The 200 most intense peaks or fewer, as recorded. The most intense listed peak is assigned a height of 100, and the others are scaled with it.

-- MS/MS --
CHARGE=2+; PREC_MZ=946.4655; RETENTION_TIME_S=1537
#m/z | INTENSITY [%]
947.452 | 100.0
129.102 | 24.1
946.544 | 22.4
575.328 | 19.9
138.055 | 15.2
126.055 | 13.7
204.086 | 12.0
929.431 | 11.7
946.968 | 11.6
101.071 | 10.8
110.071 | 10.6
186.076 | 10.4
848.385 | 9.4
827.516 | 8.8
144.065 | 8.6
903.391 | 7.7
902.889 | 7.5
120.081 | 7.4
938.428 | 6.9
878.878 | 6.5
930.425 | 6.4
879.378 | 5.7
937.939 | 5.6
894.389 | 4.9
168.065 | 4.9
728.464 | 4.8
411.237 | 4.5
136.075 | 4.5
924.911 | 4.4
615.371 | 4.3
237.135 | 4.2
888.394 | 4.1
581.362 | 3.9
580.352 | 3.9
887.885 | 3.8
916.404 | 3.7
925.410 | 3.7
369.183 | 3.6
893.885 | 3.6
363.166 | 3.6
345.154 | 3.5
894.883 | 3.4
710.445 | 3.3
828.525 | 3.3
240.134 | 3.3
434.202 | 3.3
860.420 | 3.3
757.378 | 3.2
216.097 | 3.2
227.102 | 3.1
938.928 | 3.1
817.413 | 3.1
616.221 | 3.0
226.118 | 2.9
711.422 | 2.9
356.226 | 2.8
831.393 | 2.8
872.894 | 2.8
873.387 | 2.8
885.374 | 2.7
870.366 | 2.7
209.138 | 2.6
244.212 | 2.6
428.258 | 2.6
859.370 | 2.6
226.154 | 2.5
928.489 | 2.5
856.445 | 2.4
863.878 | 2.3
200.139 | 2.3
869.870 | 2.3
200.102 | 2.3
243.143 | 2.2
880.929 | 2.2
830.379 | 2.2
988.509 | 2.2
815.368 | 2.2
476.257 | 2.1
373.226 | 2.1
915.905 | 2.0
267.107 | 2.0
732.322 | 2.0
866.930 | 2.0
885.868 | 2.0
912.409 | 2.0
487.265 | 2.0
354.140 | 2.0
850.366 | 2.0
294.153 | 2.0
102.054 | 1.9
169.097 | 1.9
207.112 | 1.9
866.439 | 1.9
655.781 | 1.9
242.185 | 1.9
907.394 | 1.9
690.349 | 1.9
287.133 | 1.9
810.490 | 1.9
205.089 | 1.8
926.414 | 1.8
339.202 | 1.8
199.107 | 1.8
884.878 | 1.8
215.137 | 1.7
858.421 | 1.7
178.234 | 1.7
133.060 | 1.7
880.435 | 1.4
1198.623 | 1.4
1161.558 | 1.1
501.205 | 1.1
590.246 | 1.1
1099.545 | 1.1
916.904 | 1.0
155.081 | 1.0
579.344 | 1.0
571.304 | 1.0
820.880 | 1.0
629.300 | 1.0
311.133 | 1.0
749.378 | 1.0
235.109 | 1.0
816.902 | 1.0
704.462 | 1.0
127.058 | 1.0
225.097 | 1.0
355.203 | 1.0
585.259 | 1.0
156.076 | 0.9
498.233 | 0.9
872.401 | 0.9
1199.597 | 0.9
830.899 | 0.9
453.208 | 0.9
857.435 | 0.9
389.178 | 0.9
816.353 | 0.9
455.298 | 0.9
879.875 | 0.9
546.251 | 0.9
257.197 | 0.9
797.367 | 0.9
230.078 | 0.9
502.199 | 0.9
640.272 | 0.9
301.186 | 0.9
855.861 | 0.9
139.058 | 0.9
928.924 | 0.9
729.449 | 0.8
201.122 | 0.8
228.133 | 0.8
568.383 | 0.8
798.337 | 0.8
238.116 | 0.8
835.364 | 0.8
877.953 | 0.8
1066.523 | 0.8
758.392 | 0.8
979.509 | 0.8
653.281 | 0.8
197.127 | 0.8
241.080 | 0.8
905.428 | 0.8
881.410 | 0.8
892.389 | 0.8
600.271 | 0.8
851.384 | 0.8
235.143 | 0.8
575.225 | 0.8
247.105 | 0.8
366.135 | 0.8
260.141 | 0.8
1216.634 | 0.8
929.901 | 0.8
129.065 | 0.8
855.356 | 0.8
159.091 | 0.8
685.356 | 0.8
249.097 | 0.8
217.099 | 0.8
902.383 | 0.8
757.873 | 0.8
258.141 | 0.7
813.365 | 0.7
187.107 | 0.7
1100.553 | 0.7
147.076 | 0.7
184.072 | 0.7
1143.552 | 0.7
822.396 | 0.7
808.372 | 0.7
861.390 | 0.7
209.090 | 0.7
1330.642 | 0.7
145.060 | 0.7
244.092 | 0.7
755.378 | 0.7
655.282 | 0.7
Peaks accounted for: 133.060 [y1] | 369.183 [y3] | 498.233 [y4] | 585.259 [y5] | 732.322 [y6] | 860.420 [y7] | 988.509 [y8] | 1330.642 [y11] | 235.109 [b2] | 363.166 [b3] | 434.202 [b4] | 830.899 [b14^2] | 880.435 [b15^2] | 1198.623 [y10-NH3] | 345.154 [b3-H2O] | 1143.552 [b10-NH3] | 822.396 [b14-NH3^2] | 207.112 [a2] | 937.939 [precursor-NH3^2] | 101.071 [imm. Q] | 102.054 [imm. E] | 110.071 [imm. H] | 120.081 [imm. F] | 880.929 [b15^2 13C]
Top hit: FSQAQDNIKKFSEHVN
Assignment confidence: very likely
Molecular formula: C83H126N24O27; Error: -3.2 ppm; Backbone bonds with an ion: 12 of 15; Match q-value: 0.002; Order not shown by the fragments: F1-S2, D6-I8

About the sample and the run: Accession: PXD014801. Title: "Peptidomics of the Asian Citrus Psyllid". Taxonomy: Diaphorina citri. The workflow contained no protease digestion step. The instrument in this experiment was Orbitrap Fusion Lumos.